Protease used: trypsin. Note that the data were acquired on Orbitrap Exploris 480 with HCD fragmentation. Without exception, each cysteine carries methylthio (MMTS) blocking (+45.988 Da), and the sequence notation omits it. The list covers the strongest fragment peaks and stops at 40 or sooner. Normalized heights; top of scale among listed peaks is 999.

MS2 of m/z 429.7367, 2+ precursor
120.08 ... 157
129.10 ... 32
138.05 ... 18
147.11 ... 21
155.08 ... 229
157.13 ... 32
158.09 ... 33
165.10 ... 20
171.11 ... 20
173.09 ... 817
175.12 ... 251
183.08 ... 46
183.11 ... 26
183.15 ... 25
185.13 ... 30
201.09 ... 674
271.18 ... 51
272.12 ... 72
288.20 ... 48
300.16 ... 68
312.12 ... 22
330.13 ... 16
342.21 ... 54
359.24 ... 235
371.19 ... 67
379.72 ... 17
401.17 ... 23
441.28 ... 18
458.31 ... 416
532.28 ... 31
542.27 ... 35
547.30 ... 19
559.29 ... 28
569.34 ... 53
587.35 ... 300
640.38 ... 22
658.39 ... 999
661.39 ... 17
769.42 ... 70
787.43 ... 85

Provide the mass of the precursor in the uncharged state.
Result 857.459 Da; calc: (m/z − 1.00728) × 2.

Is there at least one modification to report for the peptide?
No, there is none to report.

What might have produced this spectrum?
AEAEVAIR
Certainty: 0.99

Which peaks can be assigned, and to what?
175.12 is y1+, 288.20 is y2+, 359.24 is y3+, 458.31 is y4+, 587.35 is y5+, 658.39 is y6+, 787.43 is y7+, 201.09 is b2+, 272.12 is b3+, 401.17 is b4+, 158.09 is y1-NH3+, 271.18 is y2-NH3+, 342.21 is y3-NH3+, 441.28 is y4-NH3+, 569.34 is y5-H2O+, 640.38 is y6-H2O+, 769.42 is y7-H2O+, 183.08 is b2-H2O+, 173.09 is a2+, 157.13 is internal AI-CO, 171.11 is internal VA, 185.13 is internal AI, 300.16 is internal AEV, 312.12 is internal EAE-H2O, 330.13 is internal EAE, 371.19 is internal AEVA

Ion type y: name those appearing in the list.
y1, y2, y3, y4, y5, y6 and y7.

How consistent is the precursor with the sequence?
The m/z calculates to 429.7376, so the error is -2.1 ppm.